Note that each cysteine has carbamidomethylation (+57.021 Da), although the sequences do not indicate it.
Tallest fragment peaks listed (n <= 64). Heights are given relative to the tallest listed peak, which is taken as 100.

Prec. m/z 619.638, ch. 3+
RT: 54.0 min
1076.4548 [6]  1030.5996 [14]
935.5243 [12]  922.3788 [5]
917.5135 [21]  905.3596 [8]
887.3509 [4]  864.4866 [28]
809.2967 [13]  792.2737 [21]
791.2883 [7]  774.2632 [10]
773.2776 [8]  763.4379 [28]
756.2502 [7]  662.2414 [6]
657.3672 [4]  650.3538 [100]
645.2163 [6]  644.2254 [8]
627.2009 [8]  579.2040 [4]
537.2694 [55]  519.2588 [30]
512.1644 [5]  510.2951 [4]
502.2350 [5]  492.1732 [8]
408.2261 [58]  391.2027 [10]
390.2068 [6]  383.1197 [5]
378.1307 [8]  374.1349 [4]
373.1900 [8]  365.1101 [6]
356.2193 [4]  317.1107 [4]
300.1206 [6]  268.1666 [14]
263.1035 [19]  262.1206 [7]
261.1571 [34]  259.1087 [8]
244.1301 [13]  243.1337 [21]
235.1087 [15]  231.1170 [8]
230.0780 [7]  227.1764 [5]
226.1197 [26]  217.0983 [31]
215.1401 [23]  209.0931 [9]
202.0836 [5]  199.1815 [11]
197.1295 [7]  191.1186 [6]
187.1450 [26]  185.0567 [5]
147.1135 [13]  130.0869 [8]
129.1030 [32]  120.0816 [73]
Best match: FDDNSTELATLIEFNK - 99%
Modified residues: none; Molecular formula: C82H125N19O30; Explained intensity: 79%; Cleavages seen: 13 of 15; From protein: Phospholipase B1, membrane-associated (PLB1, Q6P1J6); Species: Homo sapiens
Fragment assignments: 147.1135 [y1+ +K]; 261.1571 [y2+ +N]; 408.2261 [y3+ +F]; 537.2694 [y4+ +E]; 650.3538 [y5+ +I]; 763.4379 [y6+ +L]; 864.4866 [y7+ +T]; 935.5243 [y8+ +A]; 263.1035 [b2+ +FD]; 378.1307 [b3+ +D]; 492.1732 [b4+ +N]; 579.2040 [b5+ +S]; 809.2967 [b7+ +TE]; 922.3788 [b8+ +L]; 129.1030 [y1-H2O+]; 130.0869 [y1-NH3+]; 244.1301 [y2-NH3+]; 391.2027 [y3-NH3+]; 519.2588 [y4-H2O+]; 917.5135 [y8-H2O+]; 1030.5996 [y9-H2O+]; 662.2414 [b6-H2O+]; 791.2883 [b7-H2O+]; 792.2737 [b7-NH3+]; 905.3596 [b8-NH3+]; 1076.4548 [b10-H2O+]; 235.1087 [a2+]; 187.1450 [TL-CO internal]; 197.1295 [TL-H2O internal]; 199.1815 [LI-CO internal]; 202.0836 [NS internal]; 215.1401 [TL internal]; 227.1764 [LI internal]; 230.0780 [DN internal]; 243.1337 [EL internal]; 262.1206 [FN internal]; 317.1107 [DNS internal]; 356.2193 [LIE internal]; 390.2068 [IEF internal]; 120.0816 [imm(F)]

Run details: Organism(s): Homo sapiens. Enzyme used for proteolysis: trypsin. The data were collected using HCD fragmentation.